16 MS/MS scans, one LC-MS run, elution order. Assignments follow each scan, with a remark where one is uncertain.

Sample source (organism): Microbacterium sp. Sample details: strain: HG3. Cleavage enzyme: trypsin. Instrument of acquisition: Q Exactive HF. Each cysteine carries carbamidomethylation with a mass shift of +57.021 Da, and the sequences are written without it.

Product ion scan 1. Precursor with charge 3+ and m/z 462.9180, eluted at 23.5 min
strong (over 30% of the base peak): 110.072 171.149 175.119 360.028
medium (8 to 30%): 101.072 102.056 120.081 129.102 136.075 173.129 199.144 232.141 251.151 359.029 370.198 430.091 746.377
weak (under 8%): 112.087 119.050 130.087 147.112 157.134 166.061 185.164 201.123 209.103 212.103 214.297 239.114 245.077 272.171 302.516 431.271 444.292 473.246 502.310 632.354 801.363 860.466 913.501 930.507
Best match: VVQEALDEAAKGR selected as M+1
Probability: 99%
Modifications: none
Formula: C58H100N18O21
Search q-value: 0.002
Stretches of unproven order: Q3-E4, A5-L6, D7-E8, A10-K11
Peaks accounted for:
a2+ 171.149
y1+ 175.119
imm(E) 102.056
imm(Q) 101.072
y7+ 746.377
y2+ 232.141
b2+ 199.144
y4+ 431.271
y9+ 930.507
y5+ 502.310
imm(R-NH3) 112.087

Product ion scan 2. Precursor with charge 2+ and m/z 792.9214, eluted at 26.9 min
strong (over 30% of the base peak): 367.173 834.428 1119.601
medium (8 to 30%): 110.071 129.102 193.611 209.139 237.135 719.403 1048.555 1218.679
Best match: TQHVATLN[Deamidated]GTLATTR
Probability: 90%
Modifications: deamidation on N8
Formula: C66H113N21O24
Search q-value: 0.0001
Stretches of unproven order: T1-H3, T6-L7, G9-R15
Peaks accounted for:
y11+ 1119.601
b3+ 367.173
y8+ 834.428
imm(H) 110.071
y7+ 719.403
y12+ 1218.679
y10+ 1048.555
int(HV) 237.135
int(HV-CO) 209.139

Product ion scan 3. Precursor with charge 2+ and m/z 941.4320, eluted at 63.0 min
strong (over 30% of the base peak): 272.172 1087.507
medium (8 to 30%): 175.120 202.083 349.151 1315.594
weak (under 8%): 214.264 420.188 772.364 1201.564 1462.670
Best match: SNFAFNNPAFQ[Deamidated]QQDPR
Probability: 35%
Lower-ranked matches: SNFAFNNPAFQQQ[Deamidated]DPR, probability 30%; SNFAFNNPAFQQ[Deamidated]QDPR, probability 30%
Peaks accounted for under the best match:
y2+ 272.172
y9+ 1087.507
b3+ 349.151
b2+ 202.083
y1+ 175.120
y11+ 1315.594
y10+ 1201.564
b4+ 420.188
y12+ 1462.670
y6+ 772.364

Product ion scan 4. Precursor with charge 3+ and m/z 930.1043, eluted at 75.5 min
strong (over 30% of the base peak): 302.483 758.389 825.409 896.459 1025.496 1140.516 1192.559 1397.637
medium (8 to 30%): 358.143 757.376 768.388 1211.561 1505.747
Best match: VIVHPECPMEVVDAADEAGSTEYIR selected as M+1
Probability: 90%
Modifications: only the fixed ones
Formula: C119H187N31O42S2
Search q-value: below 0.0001
Stretches of unproven order: V1-E10, S20-R25
Peaks accounted for:
y7+ 825.409
y10+ 1140.516
y8+ 896.459
y13+ 1397.637
b10+ 1192.559
y9+ 1025.496
y11+ 1211.561
b13+ 1505.747
y6+ 768.388
int(PME) 358.143

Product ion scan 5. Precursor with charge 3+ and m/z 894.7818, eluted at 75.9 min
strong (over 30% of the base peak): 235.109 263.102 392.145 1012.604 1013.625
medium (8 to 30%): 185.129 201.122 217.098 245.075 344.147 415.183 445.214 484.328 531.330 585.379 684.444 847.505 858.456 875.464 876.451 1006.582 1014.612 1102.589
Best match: FDEVATGDDPYRVINIGTGEGVTVR selected as M+2
Probability: 60%
Lower-ranked matches: other, probability 40%
Peaks accounted for:
b2+ 263.102
b3+ 392.145
a2+ 235.109
y11+ 1102.589
y9+ 875.464
int(VT) 201.122
int(DEVA) 415.183
int(DEV) 344.147
y5+ 531.330

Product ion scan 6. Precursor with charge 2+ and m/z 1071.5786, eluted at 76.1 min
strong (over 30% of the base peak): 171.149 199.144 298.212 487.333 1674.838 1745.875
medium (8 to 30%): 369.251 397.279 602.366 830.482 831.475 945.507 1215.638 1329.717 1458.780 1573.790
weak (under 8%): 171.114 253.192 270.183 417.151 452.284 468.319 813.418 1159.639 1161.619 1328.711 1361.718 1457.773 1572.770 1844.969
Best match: VVVVATDELGNVDLDDLRAK selected as M+1
Probability: 98%
Modifications: none
Formula: C92H157N25O33
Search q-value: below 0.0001
Stretches of unproven order: G10-V12, L14-D15, L17-K20
Peaks accounted for:
b2+ 199.144
b3+ 298.212
a2+ 171.149
y4+ 487.333
y11+ 1215.638
y12+ isotope 1329.717
int(VVVA) 369.251
b4+ 397.279
y13+ isotope 1458.780
y8+ 945.507
y5+ 602.366
y7+ 830.482
int(VVA) 270.183
y14+ 1572.770
b5+ 468.319
y12+ 1328.711
y13+ 1457.773
int(VA) 171.114

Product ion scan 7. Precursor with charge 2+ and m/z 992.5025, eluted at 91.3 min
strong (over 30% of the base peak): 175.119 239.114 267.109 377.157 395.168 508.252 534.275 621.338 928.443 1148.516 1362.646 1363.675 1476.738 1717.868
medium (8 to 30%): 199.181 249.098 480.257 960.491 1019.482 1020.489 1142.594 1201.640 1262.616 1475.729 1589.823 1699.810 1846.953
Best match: HEQIITLEAEVADMVER selected as M+1
Probability: 99%
Modifications: none
Formula: C84H139N23O30S
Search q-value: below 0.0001
Stretches of unproven order: H1-E2, T6-L7, A9-D13, M14-E16
Peaks accounted for:
b2+ 267.109
y13+ isotope 1476.738
b4+ 508.252
b3-H2O+ 377.157
y12+ 1362.646
y1+ 175.119
b5+ 621.338
a2+ 239.114
b3+ 395.168
y10+ 1148.516
y4+ 534.275
y9+ isotope 1020.489
y13+ 1475.729
b2-H2O+ 249.098
a4+ 480.257
y9+ 1019.482

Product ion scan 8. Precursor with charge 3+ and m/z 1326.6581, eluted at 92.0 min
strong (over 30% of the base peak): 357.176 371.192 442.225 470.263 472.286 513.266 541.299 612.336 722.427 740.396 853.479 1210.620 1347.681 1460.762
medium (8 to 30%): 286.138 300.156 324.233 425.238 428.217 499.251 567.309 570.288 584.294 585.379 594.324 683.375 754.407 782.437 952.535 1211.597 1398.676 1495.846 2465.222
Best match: VADALAAAGLVETPSFPFTTEAQN[Deamidated]DLHGSASGEHLPSIR
Probability: 55%
Lower-ranked matches: VADALAAAGLVETPSFPFTTEAQ[Deamidated]NDLHGSASGEHLPSIR, probability 25%; VADALAAAGLVETPSFPFTTEAQNDLHGSASGEHLPSIR selected as M+1, probability 5%
Peaks accounted for under the best match:
y4+ 472.286
b9+ 740.396
b7+ 612.336
y12+ 1210.620
y13+ 1347.681
int(ADAL) 371.192
b4+ 357.176
b6+ 541.299
y6+ 722.427
y14+ 1460.762
b5+ 470.263
b10+ 853.479
b8+ 683.375
b3+ 286.138
y26++ 1398.676
b7-H2O+ 594.324
y5+ 585.379
b11+ 952.535
int(DAL) 300.156

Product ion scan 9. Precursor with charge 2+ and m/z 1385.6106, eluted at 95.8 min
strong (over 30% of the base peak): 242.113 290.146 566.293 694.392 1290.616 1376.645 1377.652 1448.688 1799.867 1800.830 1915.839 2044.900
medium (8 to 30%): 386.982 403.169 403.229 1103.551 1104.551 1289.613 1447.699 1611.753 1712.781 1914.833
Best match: GTTFDGFEDSTYASGEFFDKYIDR selected as M+2
Probability: 90%
Modifications: none
Formula: C125H170N28O44
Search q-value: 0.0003
Stretches of unproven order: G1-Y12, G15-E16, F17-D19, D23-R24
Peaks accounted for:
y5+ 694.392
y11+ isotope 1377.652
y4+ 566.293
b3-H2O+ 242.113
y10+ isotope 1290.616
y11+ 1376.645
y2+ 290.146
y12+ 1447.699
y8+ isotope 1104.551
y3+ 403.229
y10+ 1289.613
y8+ 1103.551

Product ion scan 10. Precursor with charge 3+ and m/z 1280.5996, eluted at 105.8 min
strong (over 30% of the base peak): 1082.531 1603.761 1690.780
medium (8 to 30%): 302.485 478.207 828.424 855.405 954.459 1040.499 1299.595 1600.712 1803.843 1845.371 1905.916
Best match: LADSGLRDPDMQWDFWTLSPESAHQVTYLMGDR selected as M+2
Probability: 90%
Modifications: none
Formula: C169H249N45O54S2
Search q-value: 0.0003
Stretches of unproven order: L1-D8, P9-D10, M11-Q12, W13-D14, F15-T17, P20-H24, T27-L29, M30-R33
Peaks accounted for:
y14+ 1603.761
y15+ 1690.780
y9+ 1082.531
y7+ 855.405
b10+ 1040.499
b8+ 828.424
b12+ 1299.595
b14+ 1600.712
y8+ 954.459
y16+ 1803.843
y4+ 478.207

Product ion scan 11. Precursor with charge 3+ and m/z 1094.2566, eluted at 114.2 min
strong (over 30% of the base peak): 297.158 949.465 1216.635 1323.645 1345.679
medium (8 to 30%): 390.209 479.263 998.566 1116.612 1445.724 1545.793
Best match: VILTANQALADIDPAQVTVEPAVPFTVDASGR selected as M+2
Probability: 55%
Lower-ranked matches: other, probability 45%
Peaks accounted for:
y12+ 1216.635
y9+ 949.465
int(PAQ) 297.158
y13+ 1345.679
y4+ 390.209
y15+ 1545.793

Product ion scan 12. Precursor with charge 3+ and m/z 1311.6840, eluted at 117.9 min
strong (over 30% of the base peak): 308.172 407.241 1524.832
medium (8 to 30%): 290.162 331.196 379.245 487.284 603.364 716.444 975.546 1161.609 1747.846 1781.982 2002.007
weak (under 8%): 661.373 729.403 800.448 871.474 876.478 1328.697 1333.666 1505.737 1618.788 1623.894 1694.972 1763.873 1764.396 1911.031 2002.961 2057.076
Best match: HGLVPVICVGETAGDLEKFGASAVPVSQLEAALEGVSPK selected as M+1
Probability: 99%
Modifications: only the fixed ones
Formula: C174H283N45O56S
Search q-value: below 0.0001
Stretches of unproven order: H1-L3, P5-V6, G10-E11, T12-D15, L16-E17, F19-A21, S22-A23, P25-V26, S27-E30, L33-E34, G35-V36, S37-K39
Peaks accounted for:
b4+ 407.241
y15+ 1524.832
b3+ 308.172
a4+ 379.245
b3-H2O+ 290.162
b7+ 716.444
b9+ 975.546
b11+ 1161.609
b17+ 1747.846
y3+ 331.196
y18+ 1781.982
y5+ 487.284
b6+ 603.364
b15+ 1505.737
y16+ 1623.894
y7+ 729.403
y13+ 1328.697
y21+ 2057.076
y9+ 871.474
b8+ 876.478
y8+ 800.448

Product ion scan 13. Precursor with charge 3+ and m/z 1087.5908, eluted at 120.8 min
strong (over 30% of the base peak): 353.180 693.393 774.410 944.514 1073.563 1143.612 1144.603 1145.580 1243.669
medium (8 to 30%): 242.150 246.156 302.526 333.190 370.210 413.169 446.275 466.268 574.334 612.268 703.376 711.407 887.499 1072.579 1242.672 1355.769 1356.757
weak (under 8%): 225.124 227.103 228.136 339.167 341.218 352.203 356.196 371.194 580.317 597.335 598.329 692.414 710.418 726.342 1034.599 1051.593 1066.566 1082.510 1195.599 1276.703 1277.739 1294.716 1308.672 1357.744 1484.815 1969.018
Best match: QIQLNILEVKNPEADAQLVAQ[Deamidated]GIAEQLSAR
Probability: 90%
Modifications: deamidation on Q21
Formula: C141H238N40O48
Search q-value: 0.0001
Stretches of unproven order: Q1-I2, L4-N5, L7-A16, A29-R30
Peaks accounted for:
y11+ 1144.603
y9+ 944.514
y12+ 1243.669
y7+ 774.410
y10+ 1073.563
b3-NH3+ 353.180
b6-NH3+ 693.393
y3+ 333.190
y6+ 703.376
b2+ 242.150
y13+ 1356.757
y8+ 887.499
b3+ 370.210
y2+ 246.156
y5+ 574.334
int(PEADAQ) 612.268
y4+ 446.275
int(PEAD) 413.169
b4-NH3+ 466.268
y14+ 1484.815
int(PE) 227.103
b6+ 710.418
b2-NH3+ 225.124
b5-NH3+ 580.317
b9-NH3+ 1034.599
int(EQL) 371.194
b5+ 597.335
b6-H2O+ 692.414
int(LNI) 341.218
b3-H2O+ 352.203
int(QLN) 356.196
int(LN) 228.136

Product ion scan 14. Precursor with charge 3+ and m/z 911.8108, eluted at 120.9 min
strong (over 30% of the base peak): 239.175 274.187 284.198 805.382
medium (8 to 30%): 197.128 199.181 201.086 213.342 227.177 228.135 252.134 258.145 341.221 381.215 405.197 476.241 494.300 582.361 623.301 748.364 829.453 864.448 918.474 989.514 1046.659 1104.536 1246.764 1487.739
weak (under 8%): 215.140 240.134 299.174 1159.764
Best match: VALLNAAEEVELAM[Oxidation]RIEAGLFAEEK selected as M+1
Probability: 90%
Modifications: oxidation on M14
Formula: C120H198N30O40S
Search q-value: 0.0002
Stretches of unproven order: V1-L3, L4-A6, A7-E17, A18-L20, E23-K25
Peaks accounted for:
b3+ 284.198
y2-H2O+ 258.145
y8+ 864.448
b5-NH3+ 494.300
int(LLN) 341.221
y4+ 476.241
y3+ 405.197
y5+ 623.301
b6+ 582.361
int(LNA) 299.174

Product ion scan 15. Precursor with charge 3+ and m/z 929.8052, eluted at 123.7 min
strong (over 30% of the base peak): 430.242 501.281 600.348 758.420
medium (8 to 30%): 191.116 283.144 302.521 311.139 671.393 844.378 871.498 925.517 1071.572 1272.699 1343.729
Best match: FAPDGLDGALVTAGGTAAEEALSAVAPTGR selected as M+2
Probability: 90%
Modifications: none
Formula: C120H193N33O43
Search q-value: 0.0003
Stretches of unproven order: F1-A9, L10-E19, E20-A21, P27-R30
Peaks accounted for:
y4+ 430.242
y6+ 600.348
y8+ 758.420
y5+ 501.281
y7+ 671.393
y11+ 1071.572
y9+ 871.498
b9+ 844.378
y10-NH3+ 925.517
a2+ 191.116

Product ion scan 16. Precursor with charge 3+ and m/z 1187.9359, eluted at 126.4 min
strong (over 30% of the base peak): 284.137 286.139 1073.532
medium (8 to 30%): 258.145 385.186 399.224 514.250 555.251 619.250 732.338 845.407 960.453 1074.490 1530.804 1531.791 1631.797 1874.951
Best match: DAVIDLGYVERGELTLEQLDEKLDLLSM[Oxidation]THAG selected as M+2
Probability: 85%
Lower-ranked matches: other, probability 15%
Modifications: oxidation on M28
Formula: C154H251N39O55S
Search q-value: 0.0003
Stretches of unproven order: D1-V3, L6-L14, L16-K22, S27-M28, H30-G32
Peaks accounted for:
b3+ 286.139
y3+ 284.137
y10+ 1073.532
y6+ 619.250
y9+ 960.453
y8+ 845.407
b5+ 514.250
b4+ 399.224
y7+ 732.338
y4+ 385.186
b14+ 1530.804
b15+ 1631.797
a3+ 258.145
y6-CH4SO+ 555.251